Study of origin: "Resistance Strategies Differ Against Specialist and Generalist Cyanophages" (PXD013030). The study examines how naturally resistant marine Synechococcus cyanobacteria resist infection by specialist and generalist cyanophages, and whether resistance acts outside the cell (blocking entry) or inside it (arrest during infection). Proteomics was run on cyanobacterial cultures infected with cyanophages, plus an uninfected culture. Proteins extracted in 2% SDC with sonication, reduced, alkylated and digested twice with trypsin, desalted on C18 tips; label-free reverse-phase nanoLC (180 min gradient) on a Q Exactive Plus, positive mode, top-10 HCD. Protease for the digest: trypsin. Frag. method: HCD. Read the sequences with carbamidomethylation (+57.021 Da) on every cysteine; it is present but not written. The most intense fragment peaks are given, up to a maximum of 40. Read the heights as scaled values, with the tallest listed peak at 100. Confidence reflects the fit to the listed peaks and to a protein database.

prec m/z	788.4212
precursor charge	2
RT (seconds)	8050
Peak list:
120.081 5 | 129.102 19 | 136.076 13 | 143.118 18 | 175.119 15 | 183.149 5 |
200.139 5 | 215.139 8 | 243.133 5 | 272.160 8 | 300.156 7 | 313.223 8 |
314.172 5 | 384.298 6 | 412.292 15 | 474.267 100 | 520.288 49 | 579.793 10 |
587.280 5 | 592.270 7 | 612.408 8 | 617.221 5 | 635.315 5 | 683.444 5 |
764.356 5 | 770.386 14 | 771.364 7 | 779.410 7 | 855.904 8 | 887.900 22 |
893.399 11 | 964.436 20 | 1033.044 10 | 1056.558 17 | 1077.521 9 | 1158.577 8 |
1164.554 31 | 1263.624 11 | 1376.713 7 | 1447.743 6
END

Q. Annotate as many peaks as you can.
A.
175.119 → y1 +R
520.288 → y4 +PTF
635.315 → y5 +D
764.356 → y6 +E
893.399 → y7 +E
964.436 → y8 +A
1077.521 → y9 +L
1164.554 → y10 +S
1263.624 → y11 +V
1376.713 → y12 +L
1447.743 → y13 +A
200.139 → b2 +KA
313.223 → b3 +L
412.292 → b4 +V
612.408 → b6 +SL
683.444 → b7 +A
1056.558 → b10 +EED
384.298 → a4
779.410 → p-H2O^2
272.160 → internal-SLA
314.172 → internal-LAE
120.081 → Imm-F

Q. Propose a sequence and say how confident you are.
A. KALVSLAEEDPTFR
Certainty: firm